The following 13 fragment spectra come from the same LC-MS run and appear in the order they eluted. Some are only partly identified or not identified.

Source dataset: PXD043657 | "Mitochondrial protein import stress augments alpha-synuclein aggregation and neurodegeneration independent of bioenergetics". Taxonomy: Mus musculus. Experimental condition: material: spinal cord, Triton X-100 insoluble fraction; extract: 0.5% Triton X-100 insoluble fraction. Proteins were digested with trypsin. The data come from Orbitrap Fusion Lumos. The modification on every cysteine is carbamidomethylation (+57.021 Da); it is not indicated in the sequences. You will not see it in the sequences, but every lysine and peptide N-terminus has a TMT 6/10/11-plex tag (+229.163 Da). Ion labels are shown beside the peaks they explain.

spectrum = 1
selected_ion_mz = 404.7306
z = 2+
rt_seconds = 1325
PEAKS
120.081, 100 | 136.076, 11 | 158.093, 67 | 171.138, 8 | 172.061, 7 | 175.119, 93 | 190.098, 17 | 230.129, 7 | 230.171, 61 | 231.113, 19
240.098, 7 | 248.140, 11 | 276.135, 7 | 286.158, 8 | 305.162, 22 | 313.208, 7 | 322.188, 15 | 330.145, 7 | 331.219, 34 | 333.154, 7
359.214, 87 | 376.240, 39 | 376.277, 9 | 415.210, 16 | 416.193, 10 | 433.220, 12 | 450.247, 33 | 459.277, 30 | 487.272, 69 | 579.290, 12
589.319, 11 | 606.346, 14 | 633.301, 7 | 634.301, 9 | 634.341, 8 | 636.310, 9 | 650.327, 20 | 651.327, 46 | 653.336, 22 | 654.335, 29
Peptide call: no peptide assigned
Precursor neutral mass: 807.447 Da

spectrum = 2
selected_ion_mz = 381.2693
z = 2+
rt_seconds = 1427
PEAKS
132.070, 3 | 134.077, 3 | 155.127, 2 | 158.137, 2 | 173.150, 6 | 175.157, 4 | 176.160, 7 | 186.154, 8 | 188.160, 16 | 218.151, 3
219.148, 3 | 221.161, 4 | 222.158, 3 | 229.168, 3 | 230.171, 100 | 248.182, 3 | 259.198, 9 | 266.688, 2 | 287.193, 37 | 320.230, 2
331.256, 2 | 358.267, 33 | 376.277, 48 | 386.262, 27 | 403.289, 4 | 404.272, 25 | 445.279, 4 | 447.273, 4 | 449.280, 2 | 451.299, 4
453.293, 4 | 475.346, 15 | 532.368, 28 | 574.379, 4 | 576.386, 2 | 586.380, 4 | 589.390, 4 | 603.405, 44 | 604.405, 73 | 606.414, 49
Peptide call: no reliable match
Precursor neutral mass: 760.524 Da

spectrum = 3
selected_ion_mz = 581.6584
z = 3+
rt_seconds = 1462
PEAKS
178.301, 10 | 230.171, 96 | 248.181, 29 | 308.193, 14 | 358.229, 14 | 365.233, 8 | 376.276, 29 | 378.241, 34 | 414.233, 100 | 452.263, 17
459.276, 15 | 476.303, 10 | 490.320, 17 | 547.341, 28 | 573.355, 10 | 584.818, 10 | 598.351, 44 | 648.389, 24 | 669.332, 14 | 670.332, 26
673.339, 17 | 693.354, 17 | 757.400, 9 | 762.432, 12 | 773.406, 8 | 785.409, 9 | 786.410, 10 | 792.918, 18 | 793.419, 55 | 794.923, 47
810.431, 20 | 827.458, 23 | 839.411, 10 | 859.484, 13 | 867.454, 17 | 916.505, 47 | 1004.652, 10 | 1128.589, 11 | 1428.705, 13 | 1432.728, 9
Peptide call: no confident match
Precursor neutral mass: 1741.953 Da

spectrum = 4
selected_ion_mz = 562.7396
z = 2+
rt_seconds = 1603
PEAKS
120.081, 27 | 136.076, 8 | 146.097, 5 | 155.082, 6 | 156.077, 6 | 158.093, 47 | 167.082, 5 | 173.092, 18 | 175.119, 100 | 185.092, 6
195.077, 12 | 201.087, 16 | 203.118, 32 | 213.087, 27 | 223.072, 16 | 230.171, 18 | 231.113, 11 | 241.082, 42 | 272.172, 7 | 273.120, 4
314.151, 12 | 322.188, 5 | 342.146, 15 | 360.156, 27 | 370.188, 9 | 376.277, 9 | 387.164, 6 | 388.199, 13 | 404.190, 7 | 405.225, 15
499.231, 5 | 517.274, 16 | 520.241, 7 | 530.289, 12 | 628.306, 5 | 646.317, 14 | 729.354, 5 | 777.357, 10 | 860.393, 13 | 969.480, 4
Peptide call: unidentified
Precursor neutral mass: 1123.465 Da

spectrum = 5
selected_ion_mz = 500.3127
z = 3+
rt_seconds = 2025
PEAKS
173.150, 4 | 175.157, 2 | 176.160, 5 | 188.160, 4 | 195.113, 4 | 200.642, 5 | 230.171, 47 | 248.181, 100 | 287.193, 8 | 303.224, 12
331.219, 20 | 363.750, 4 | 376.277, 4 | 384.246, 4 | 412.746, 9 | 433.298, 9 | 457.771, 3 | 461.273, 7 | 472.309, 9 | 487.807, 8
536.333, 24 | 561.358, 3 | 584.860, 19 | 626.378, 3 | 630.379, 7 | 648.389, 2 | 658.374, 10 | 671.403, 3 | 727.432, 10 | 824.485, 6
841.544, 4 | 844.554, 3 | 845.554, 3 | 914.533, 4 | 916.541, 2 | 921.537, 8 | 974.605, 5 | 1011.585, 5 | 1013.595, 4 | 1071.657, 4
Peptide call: unidentified
Precursor neutral mass: 1497.916 Da

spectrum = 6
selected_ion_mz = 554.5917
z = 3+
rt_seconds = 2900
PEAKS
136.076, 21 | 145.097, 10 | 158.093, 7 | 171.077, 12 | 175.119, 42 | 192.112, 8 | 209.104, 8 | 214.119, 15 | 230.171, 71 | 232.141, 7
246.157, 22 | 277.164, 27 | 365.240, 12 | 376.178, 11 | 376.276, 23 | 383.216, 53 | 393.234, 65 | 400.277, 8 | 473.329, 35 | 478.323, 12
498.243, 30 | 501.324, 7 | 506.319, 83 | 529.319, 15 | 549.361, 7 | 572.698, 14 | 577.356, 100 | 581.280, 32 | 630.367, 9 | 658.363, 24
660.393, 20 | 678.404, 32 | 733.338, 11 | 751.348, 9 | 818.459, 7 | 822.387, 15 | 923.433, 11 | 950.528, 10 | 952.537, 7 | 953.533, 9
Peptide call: unknown
Precursor neutral mass: 1660.753 Da

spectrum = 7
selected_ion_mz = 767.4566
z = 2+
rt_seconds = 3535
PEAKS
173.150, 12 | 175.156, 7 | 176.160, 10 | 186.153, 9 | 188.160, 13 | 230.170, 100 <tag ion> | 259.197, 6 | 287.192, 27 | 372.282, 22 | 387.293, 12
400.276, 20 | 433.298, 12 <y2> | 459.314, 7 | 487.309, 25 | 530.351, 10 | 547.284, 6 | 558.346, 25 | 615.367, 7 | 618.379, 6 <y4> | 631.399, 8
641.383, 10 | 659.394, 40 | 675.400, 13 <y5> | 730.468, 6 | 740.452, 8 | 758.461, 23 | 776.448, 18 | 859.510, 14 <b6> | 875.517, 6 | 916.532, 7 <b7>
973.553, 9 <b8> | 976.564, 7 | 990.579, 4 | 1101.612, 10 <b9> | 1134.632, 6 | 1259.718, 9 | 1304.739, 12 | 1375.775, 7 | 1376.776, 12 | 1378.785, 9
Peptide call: IISTTNGGQGK
Probability: 50%
Not ruled out: IISTNTGGQGK (25%); anything else (25%)
Precursor neutral mass: 1532.899 Da

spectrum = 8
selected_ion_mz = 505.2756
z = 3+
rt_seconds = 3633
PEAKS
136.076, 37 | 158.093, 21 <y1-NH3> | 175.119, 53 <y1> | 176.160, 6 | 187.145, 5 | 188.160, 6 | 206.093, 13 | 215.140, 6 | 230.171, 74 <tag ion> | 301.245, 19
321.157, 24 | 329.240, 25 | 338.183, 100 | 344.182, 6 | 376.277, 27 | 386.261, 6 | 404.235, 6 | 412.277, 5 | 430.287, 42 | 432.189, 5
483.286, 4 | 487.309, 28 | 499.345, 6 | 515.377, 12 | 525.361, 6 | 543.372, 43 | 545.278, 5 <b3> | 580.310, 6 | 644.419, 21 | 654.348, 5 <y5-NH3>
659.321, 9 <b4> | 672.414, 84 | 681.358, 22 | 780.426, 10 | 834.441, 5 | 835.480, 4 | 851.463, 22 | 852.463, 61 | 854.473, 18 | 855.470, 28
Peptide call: GEENLAGWRPR
Probability: 55%
Not ruled out: anything else (45%)
Precursor neutral mass: 1512.805 Da

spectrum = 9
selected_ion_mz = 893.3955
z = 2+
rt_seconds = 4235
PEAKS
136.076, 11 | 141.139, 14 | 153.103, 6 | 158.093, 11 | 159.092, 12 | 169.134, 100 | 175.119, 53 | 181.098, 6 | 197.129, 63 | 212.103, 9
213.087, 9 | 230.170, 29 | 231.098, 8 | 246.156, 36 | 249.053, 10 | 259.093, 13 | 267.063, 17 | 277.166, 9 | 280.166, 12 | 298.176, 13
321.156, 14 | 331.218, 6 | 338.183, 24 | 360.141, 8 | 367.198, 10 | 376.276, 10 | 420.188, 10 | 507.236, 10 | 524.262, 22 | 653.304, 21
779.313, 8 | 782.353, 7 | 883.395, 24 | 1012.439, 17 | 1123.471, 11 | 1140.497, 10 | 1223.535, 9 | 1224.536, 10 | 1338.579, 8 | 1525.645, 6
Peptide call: no peptide assigned
Precursor neutral mass: 1784.776 Da

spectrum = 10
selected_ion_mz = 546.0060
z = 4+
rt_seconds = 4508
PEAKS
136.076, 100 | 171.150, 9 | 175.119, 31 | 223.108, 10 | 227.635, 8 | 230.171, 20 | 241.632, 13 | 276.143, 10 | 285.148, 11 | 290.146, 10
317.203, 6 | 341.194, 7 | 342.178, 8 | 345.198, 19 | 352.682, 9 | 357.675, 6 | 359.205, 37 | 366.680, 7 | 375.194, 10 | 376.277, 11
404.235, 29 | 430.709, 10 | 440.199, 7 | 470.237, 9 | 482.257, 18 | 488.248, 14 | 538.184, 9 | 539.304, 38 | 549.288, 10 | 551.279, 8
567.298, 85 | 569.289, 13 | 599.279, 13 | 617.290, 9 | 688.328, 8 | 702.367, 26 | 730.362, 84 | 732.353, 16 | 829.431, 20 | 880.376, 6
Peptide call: unidentified
Precursor neutral mass: 2179.995 Da

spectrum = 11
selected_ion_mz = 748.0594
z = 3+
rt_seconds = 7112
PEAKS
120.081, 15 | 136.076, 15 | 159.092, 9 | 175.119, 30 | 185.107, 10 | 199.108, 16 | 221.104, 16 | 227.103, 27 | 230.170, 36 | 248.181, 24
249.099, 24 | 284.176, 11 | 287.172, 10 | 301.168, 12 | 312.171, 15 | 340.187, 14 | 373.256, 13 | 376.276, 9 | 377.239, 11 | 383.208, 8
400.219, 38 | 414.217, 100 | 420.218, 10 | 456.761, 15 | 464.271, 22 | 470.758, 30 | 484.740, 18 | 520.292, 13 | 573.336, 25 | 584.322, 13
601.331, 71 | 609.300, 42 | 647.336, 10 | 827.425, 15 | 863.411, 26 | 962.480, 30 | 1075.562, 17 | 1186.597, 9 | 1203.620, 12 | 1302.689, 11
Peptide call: unassigned
Precursor neutral mass: 2241.156 Da
Part of the spectrum fits: FSHPEIVQLVSELETER [z=3] - y1 (175.119); b2 (464.271); b3 (601.331); y5 (647.336); b5 (827.425); y7 (863.411); y8 (962.480); y9 (1075.562); y10 (1203.620); y11 (1302.689)

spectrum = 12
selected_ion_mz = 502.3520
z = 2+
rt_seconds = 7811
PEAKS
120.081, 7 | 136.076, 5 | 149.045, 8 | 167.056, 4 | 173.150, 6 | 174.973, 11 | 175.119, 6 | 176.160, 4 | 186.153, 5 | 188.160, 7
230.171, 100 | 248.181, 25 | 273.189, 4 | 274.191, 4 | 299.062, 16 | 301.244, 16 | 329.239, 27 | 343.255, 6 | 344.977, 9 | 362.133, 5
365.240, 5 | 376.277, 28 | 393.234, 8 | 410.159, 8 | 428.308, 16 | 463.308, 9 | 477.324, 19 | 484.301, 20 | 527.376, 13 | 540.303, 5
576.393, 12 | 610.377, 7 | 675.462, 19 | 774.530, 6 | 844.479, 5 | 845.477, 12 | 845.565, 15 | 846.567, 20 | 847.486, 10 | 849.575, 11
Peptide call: unassigned
Precursor neutral mass: 1002.689 Da

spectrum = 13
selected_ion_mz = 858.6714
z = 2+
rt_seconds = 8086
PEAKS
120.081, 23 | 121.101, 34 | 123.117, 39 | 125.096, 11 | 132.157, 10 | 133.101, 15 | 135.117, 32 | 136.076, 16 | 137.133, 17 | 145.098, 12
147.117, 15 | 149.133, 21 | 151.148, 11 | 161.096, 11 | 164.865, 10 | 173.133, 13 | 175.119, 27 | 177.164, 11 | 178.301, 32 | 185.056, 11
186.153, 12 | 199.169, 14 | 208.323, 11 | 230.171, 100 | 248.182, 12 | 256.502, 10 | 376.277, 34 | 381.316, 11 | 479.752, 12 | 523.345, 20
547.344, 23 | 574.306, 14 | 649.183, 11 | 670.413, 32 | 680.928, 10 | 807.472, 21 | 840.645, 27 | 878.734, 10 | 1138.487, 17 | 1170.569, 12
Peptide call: none found
Precursor neutral mass: 1715.328 Da